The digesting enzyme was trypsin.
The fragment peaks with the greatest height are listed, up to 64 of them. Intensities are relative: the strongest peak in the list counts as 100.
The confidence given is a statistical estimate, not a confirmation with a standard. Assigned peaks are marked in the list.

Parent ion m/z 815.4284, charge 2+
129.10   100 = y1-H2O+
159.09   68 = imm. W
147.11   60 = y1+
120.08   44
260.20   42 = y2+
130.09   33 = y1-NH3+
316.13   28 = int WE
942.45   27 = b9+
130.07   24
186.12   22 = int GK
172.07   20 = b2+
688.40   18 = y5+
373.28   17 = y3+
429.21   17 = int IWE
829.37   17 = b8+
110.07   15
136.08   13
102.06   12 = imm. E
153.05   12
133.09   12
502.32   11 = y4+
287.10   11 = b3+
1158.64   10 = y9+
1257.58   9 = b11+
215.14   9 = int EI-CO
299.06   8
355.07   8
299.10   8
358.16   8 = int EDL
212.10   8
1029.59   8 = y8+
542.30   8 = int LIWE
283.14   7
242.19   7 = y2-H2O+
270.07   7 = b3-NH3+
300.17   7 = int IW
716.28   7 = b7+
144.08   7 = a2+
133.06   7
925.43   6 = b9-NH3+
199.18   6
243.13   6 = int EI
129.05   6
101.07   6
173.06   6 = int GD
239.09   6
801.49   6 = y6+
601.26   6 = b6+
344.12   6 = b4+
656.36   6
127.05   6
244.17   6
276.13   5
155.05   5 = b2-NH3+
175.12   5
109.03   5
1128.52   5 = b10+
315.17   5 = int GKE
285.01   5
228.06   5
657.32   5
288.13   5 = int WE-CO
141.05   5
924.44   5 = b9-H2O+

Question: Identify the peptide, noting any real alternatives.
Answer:
* NGDGKEDLIWEILK - very strong, 99%

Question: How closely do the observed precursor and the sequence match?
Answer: The error is +0.8 ppm, given a calculated m/z of 815.4278.